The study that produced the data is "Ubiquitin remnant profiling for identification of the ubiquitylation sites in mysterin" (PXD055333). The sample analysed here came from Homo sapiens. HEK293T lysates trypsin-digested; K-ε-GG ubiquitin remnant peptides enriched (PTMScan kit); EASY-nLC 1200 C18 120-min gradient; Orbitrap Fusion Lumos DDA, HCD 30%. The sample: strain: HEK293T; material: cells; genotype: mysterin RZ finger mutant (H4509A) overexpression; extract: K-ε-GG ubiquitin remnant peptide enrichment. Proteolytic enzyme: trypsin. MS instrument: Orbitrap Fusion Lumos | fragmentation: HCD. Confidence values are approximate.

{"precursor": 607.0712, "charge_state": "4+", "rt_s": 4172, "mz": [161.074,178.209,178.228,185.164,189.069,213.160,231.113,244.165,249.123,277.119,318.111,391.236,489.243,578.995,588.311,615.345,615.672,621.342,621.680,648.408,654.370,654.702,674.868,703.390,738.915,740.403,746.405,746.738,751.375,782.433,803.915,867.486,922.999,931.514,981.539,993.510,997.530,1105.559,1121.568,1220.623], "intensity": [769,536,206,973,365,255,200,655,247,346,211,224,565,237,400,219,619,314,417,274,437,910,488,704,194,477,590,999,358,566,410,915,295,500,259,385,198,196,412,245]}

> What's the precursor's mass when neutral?
The neutral mass is 2424.256 Da, from (m/z − 1.00728) × 4.

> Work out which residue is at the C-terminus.
K, lysine.

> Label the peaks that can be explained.
161.074 (a2); 189.069 (b2); 244.165 (y2); 249.123 (int EF-CO); 277.119 (int EF); 318.111 (b3); 391.236 (y3); 621.342 (y16³⁺); 621.680 (y16³⁺ 13C); 654.370 (y17³⁺); 654.702 (y17³⁺ 13C); 674.868 (y11²⁺); 703.390 (y18³⁺); 738.915 (y12²⁺); 746.405 (y19³⁺); 746.738 (y19³⁺ 13C); 782.433 (y13²⁺); 867.486 (y15²⁺); 922.999 (y16-NH3²⁺); 931.514 (y16²⁺)

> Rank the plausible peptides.
GMEFVQGLSKPGRPHQWVFPK
Confidence: confident, 99%
Other candidates: -

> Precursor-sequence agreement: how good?
That is an error of +1.3 ppm, since the calculated m/z is 607.0704.

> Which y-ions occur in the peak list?
y2, y3, y11, y12, y13, y15, y16, y17, y18 and y19.

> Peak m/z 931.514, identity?
The ion observed at m/z 931.514 is y16²⁺. It represents the last 16 residues (QGLSKPGRPHQWVFPK), charge 2+.

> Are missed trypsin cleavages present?
The peptide contains none.